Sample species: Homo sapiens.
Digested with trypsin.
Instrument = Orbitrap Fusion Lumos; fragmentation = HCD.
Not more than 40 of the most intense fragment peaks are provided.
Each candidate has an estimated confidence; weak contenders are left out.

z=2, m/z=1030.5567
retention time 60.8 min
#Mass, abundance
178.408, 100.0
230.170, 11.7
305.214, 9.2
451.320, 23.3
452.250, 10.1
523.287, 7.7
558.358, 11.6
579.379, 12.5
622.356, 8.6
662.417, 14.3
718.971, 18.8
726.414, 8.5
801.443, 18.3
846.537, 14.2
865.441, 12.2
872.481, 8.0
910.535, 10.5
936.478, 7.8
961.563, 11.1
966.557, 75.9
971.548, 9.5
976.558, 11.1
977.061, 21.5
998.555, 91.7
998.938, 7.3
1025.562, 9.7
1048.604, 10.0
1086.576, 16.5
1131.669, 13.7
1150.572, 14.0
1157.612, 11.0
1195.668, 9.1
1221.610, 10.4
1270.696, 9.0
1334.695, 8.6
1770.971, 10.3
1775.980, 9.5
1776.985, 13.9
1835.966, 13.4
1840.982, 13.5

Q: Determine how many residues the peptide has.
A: It has 13 residues.

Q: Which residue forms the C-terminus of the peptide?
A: Lysine [K].

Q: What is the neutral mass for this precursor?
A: Taking the proton mass 1.00728 off the m/z and then multiplying by 2 gives 2059.099 Da.

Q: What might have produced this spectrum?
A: [TMTpro]-M[Oxidation]AVQDAVDALM[Oxidation]QK[TMTpro] (0.99)

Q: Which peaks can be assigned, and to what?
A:
  451.320 y1
  579.379 y2
  726.414 y3
  910.535 y5
  1025.562 y6
  1195.668 y8
  452.250 b1
  523.287 b2
  622.356 b3
  865.441 b5
  936.478 b6
  1150.572 b8
  1221.610 b9
  1334.695 b10
  662.417 y3-CH4SO
  846.537 y5-CH4SO
  961.563 y6-CH4SO
  1131.669 y8-CH4SO
  558.358 b3-CH4SO
  801.443 b5-CH4SO
  872.481 b6-CH4SO
  971.548 b7-CH4SO
  1086.576 b8-CH4SO
  1157.612 b9-CH4SO
  1270.696 b10-CH4SO
  998.555 prec-CH4SO++
  305.214 whole tag

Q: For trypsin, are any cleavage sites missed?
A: Missed sites: 0.